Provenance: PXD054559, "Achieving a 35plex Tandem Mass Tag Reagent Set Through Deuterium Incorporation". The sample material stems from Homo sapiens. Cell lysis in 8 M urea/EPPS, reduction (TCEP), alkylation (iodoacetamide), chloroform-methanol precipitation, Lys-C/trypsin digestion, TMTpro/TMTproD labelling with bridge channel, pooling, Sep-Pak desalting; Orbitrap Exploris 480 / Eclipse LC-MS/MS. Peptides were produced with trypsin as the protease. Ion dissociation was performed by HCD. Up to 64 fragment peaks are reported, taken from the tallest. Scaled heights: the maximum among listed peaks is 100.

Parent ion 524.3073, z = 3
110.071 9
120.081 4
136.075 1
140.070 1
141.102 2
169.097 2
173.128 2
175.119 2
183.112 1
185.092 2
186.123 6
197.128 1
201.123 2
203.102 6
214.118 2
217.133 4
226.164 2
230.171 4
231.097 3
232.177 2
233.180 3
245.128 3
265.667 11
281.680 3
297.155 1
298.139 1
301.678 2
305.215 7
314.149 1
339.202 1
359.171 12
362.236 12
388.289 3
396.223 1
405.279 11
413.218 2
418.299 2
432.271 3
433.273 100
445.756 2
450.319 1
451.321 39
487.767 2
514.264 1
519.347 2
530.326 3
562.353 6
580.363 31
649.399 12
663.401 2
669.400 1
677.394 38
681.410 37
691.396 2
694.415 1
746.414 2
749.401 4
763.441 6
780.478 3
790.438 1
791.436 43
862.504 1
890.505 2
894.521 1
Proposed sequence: (+304.21)-GAPFNVTEK(+304.21)
Estimated confidence: secure, 99%
Modified residues: a TMTpro tag on the N-terminus and a TMTpro tag on K9
Precursor mass error: -0.7 ppm
Explained intensity: 84%
Bonds covered: 8 of 8
Source protein: Probable RNA-binding protein 19 (RBM19, Q9Y4C8)
Residues: 300-308
Protein's organism: Homo sapiens
Measured neutral mass: 1569.900 Da
Residues whose order the peaks leave open: none
Peak labels:
110.071 9 unknown
120.081 4 Imm-F
136.075 1 unknown
140.070 1 unknown
141.102 2 int(AP-28)
169.097 2 int(AP)
173.128 2 int(VT-28)
175.119 2 unknown
183.112 1 int(VT-18)
185.092 2 unknown
186.123 6 int(NV-28)
197.128 1 unknown
201.123 2 int(VT)
203.102 6 int(TE-28)
214.118 2 int(NV)
217.133 4 int(PF-28)
226.164 2 y1^2
230.171 4 unknown
231.097 3 int(TE)
232.177 2 unknown
233.180 3 unknown
245.128 3 int(PF)
265.667 11 unknown
281.680 3 y2-18^2
297.155 1 unknown
298.139 1 unknown
301.678 2 unknown
305.215 7 tag ion
314.149 1 unknown
339.202 1 unknown
359.171 12 int(PFN)
362.236 12 b1
388.289 3 unknown
396.223 1 unknown
405.279 11 a2
413.218 2 unknown
418.299 2 unknown
432.271 3 unknown
433.273 100 b2
445.756 2 unknown
450.319 1 unknown
451.321 39 y1
487.767 2 unknown
514.264 1 unknown
519.347 2 unknown
530.326 3 b3
562.353 6 y2-18
580.363 31 y2
649.399 12 a4
663.401 2 y3-18
669.400 1 unknown
677.394 38 b4
681.410 37 y3
691.396 2 unknown
694.415 1 unknown
746.414 2 unknown
749.401 4 unknown
763.441 6 a5
780.478 3 y4
790.438 1 unknown
791.436 43 b5
862.504 1 unknown
890.505 2 b6
894.521 1 y5